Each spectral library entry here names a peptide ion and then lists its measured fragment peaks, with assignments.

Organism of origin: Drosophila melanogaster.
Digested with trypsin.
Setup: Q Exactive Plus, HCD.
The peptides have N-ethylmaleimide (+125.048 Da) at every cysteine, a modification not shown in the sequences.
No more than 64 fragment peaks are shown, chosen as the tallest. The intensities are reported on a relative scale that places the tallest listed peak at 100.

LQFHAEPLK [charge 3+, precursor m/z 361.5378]
84.0451 4 imm. E-H2O
84.0814 17 imm. K-NH3
86.0971 100 imm. L/I
97.0654 4
97.1685 3
97.1714 2
101.0603 6
101.0713 2 imm. Q
102.0554 5 imm. E
110.0717 10 imm. H
112.1125 3
115.0758 3
120.0811 16 imm. F
129.1024 21 y1-H2O
130.0864 14 y1-NH3
131.1181 7
136.0758 8
147.1129 26 y1
161.0809 3
169.0860 27
175.1190 8
183.1018 5
183.1492 8 internal PL-CO
185.0809 4
187.0966 5
197.1284 3
197.1537 3
201.1235 3
207.1132 8
207.1380 4
211.1443 7 internal PL
215.1390 2
225.1231 3 b2-NH3
225.1487 5
233.1651 2
242.1499 5 b2
257.1393 3 internal FH-CO
260.1970 3 y2
285.1351 6 internal FH
322.1879 2
324.1967 3
327.1800 3
328.7212 3
329.1729 3
347.6983 12 y6²⁺
356.1722 2 internal FHA
357.2496 11 y3
368.1719 2
396.1664 5
416.7612 2
421.2323 9 y7²⁺
433.2183 2
435.2023 2 internal HAEP
467.2038 3
476.2557 11 y8-H2O²⁺
476.7480 17 y8-NH3²⁺
485.2120 2 internal FHAE
487.3241 3
510.2574 3
557.3287 8 y5
596.2455 6
607.3155 2
693.3002 3
694.3894 3 y6
Confidence: 99%

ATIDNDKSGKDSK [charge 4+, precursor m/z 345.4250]
97.1708 4
100.0762 31
101.0714 7
101.1077 3 imm. K
110.0606 11
127.0868 11
129.1025 70 y1-H2O
130.0863 8 y1-NH3
143.1182 3
144.0810 3
145.0973 38 a2
147.1129 23 y1
157.1337 3
169.1337 10
171.1129 3
173.0923 18 b2
175.1193 9
183.1131 4
185.0559 4
187.1443 73 internal TI-CO
197.1287 20 internal TI-H2O
200.1395 3
201.1236 5 internal ID-CO
202.0824 3 internal DN-CO
215.1392 10 internal TI
216.1345 8 y2-H2O
226.1188 6
229.1187 7 internal ID
230.0775 7 internal DN
234.1450 60 y2
244.1293 4 internal DK
250.8974 3
335.6981 11
349.1719 7 y3
365.1757 8 y10³⁺
375.2144 6 y7²⁺
388.1830 5 internal DKSG
402.8703 8 y11³⁺
430.2415 4
430.6908 4
432.7251 5 y8²⁺
480.7403 5 y9-H2O²⁺
483.2122 3
487.2330 5
488.2822 9
489.7466 26 y9²⁺
516.2783 6 y5-H2O
529.2496 4
534.2891 6 y5
538.2548 20 y10-H2O²⁺
538.7510 22 y10-NH3²⁺
543.3229 6
547.2600 100 y10²⁺
559.3202 19
603.3107 4 y6-H2O
603.8020 9 y11²⁺
621.3210 17 y6
745.3490 5
749.4162 5 y7
842.3632 3
843.3619 5
860.3748 12
864.4427 3 y8
965.4174 4
Confidence: 99%